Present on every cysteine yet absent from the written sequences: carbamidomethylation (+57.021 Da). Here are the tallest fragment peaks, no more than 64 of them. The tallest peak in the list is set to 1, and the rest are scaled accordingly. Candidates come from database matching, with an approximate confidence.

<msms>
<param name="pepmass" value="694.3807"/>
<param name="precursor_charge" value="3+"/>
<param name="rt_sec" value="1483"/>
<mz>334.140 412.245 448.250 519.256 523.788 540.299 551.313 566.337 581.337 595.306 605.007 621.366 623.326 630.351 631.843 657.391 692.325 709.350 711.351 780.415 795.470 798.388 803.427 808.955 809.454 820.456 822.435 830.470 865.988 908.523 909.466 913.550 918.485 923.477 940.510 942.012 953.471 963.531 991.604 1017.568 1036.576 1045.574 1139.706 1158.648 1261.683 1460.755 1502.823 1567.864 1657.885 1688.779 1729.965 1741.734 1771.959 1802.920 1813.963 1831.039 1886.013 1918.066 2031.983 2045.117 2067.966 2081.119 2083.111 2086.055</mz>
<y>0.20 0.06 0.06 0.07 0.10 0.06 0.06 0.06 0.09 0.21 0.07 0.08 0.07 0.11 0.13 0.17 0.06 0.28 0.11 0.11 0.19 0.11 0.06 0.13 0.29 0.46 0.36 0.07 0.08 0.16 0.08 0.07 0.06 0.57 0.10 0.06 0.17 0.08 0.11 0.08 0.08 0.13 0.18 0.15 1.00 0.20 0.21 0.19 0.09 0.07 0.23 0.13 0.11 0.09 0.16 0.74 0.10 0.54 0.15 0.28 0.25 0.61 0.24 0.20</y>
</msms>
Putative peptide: YSTINKIPQLTLNFSDVK 99%
Modifications: none | Formula: C95H153N23O29 | Precursor mass error: -0.1 ppm | Bond coverage: 11 of 17 | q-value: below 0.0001 | Source protein: Voltage-gated inwardly rectifying potassium channel KCNH7 (Kcnh7, Q9ER47) | Location: 326-343 | Taxon: Mus musculus | Precursor neutral mass: 2080.120 Da | Order taken from the database: N5-I7, P8-Q9, F14-D16, V17-K18
Interpreted peaks:
m/z 595.306: y5+
m/z 709.350: y6+
m/z 822.435: y7+
m/z 923.477: y8+
m/z 1036.576: y9+
m/z 1261.683: y11+
m/z 808.955: y14++
m/z 1729.965: y15+
m/z 1831.039: y16+
m/z 1918.066: y17+
m/z 820.456: b7+
m/z 1045.574: b9+
m/z 1158.648: b10+
m/z 630.351: b11++
m/z 918.485: b16++
m/z 692.325: y6-NH3+
m/z 334.140: b3-H2O+
m/z 803.427: b7-NH3+
m/z 909.466: b16-H2O++
m/z 1017.568: a9+
m/z 2081.119: precursor+

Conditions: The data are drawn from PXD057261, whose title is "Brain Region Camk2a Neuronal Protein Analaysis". The sample originates from Mus musculus. Recorded for this sample: extract: BONCAT-labelled protein enrichment (DBCO beads). The proteins had been digested by trypsin. Spectrometer: timsTOF Pro.